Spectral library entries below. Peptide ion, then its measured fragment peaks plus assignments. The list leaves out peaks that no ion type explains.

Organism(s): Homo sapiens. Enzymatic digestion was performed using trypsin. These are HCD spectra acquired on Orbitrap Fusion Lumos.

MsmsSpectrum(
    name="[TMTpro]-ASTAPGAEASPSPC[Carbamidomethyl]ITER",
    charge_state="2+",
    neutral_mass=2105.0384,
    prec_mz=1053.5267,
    peaks=[(635.369,999,"b4"),(1471.684,874,"y14"),(564.332,524,"b3"),(376.252,520,"b1"),(1118.533,361,"y10 isotope"),(959.461,328,"y8"),(463.284,313,"b2"),(1045.022,281,"p-NH3++"),(1117.530,263,"y10"),(175.119,253,"y1"),(607.375,247,"a4"),(617.359,214,"b4-H2O"),(1148.594,212,"b10 isotope"),(1147.591,204,"b10"),(1047.495,177,"y9 isotope"),(989.522,170,"b8"),(1730.799,170,"y17"),(1046.493,168,"y9"),(546.321,153,"b3-H2O"),(348.257,148,"a1"),(305.215,143,"whole tag"),(860.481,136,"b7")]
)
Posterior probability: 99%

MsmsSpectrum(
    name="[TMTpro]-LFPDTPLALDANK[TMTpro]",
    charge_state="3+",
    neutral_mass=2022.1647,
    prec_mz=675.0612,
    peaks=[(565.367,999,"b2"),(878.496,706,"b5"),(751.429,395,"y4"),(860.485,384,"b5-H2O"),(777.449,312,"b4"),(636.402,307,"y3"),(451.322,245,"y1"),(418.300,219,"b1"),(183.149,187,"int(PL-CO)"),(282.182,174,"int(PLA)"),(864.513,157,"y5"),(211.144,156,"int(PL)"),(296.125,107,"int(PDT-H2O)"),(305.215,100,"whole tag"),(935.550,91,"y6"),(510.293,69,"int(PLALD)"),(1088.633,61,"b7"),(1159.670,55,"b8"),(548.338,51,"y2-NH3"),(734.404,51,"y4-NH3"),(314.135,50,"int(PDT)"),(300.156,45,"int(ALD)"),(213.087,44,"int(PD)"),(229.119,39,"int(LD)"),(850.501,39,"a5"),(619.376,34,"y3-NH3"),(537.374,34,"a2"),(390.305,30,"a1"),(733.418,28,"y4-H2O")]
)
Posterior probability: 99%